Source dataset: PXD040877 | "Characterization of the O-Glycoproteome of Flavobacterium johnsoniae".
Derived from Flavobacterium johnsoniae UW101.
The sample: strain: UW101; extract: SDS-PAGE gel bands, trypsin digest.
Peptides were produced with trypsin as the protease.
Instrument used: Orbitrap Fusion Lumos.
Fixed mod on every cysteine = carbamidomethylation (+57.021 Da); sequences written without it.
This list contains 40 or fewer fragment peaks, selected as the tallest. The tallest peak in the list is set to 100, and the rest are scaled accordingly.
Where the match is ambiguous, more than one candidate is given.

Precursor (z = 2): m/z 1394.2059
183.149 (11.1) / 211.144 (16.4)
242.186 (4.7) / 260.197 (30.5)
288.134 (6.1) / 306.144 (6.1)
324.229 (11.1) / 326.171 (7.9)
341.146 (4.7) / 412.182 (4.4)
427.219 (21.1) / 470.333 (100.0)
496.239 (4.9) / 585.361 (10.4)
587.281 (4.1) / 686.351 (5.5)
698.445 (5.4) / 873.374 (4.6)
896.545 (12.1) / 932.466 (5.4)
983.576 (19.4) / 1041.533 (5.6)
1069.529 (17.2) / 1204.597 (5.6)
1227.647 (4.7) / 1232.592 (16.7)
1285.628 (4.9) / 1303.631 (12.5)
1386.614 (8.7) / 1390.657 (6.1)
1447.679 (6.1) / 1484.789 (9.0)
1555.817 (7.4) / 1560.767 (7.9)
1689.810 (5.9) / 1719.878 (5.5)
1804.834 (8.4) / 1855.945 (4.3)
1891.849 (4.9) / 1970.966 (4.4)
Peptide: FGTLEGVLDHYASGIEDSPTLDPILK
Conf.: near certain
Mods: none | Precursor mass error: -1.5 ppm | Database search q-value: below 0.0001 | Residues whose order the peaks leave open: F1-T3, L4-L8, P19-T20, P23-I24, L25-K26
Ions assigned:
- 260.20: y2
- 470.33: y4
- 585.36: y5
- 698.45: y6
- 896.55: y8
- 983.58: y9
- 1227.65: y11
- 1484.79: y14
- 1555.82: y15
- 1855.95: y17
- 1970.97: y18
- 306.14: b3
- 932.47: b9
- 1069.53: b10
- 1232.59: b11
- 1303.63: b12
- 1390.66: b13
- 1447.68: b14
- 1560.77: b15
- 1689.81: b16
- 1804.83: b17
- 242.19: y2-H2O
- 288.13: b3-H2O
- 587.28: b6-H2O
- 686.35: b7-H2O
- 1285.63: b12-H2O
- 1041.53: a10
- 1204.60: a11
- 183.15: internal-PI-CO
- 211.14: internal-PI
- 324.23: internal-PIL
- 326.17: internal-LDP
- 427.22: internal-PTLD